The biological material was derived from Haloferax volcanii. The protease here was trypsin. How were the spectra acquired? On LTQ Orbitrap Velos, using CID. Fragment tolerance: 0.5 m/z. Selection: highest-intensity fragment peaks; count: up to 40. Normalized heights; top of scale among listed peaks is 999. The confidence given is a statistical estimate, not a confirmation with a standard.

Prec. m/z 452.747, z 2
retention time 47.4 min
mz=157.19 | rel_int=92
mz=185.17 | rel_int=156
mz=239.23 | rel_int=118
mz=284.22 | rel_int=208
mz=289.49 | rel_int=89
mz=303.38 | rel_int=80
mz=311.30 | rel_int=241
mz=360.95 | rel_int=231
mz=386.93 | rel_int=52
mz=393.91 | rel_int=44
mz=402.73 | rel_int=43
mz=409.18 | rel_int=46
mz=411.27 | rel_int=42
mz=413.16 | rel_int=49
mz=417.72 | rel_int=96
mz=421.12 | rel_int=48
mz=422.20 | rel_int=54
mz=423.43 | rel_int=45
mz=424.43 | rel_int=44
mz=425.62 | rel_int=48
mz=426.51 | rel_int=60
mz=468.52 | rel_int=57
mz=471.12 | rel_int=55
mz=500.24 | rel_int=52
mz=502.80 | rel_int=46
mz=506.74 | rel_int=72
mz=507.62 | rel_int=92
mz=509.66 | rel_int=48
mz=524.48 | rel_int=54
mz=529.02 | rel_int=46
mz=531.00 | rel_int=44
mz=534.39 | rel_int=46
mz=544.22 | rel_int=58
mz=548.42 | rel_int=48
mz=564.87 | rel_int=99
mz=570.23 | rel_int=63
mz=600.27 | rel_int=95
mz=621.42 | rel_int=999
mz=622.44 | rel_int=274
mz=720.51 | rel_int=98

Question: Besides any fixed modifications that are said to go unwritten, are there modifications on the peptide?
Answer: None.

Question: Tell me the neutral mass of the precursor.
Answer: The calculation (m/z − 1.00728) × 2 returns 903.479 Da.

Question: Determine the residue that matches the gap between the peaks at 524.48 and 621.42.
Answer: Subtraction gives 96.94, which matches the residue mass of proline (P) (97.05).

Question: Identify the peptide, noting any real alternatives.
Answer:
1) ALVPEGYR [95%]

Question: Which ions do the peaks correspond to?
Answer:
157.19 → a2 or y1-H2O
185.17 → b2
284.22 → b3
311.30 → y5²⁺
360.95 → y6²⁺
417.72 → y7²⁺
524.48 → y4
621.42 → y5
622.44 → y5 13C
720.51 → y6

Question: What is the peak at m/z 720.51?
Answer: m/z: 720.51 | Ion: y6 | Description: the last 6 residues (VPEGYR), charge 1+

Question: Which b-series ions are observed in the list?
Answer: b2 and b3.

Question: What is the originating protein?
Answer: Alpha/beta hydrolase family protein (JK351_09940, A0A8T5C0D8), residues 259 to 266.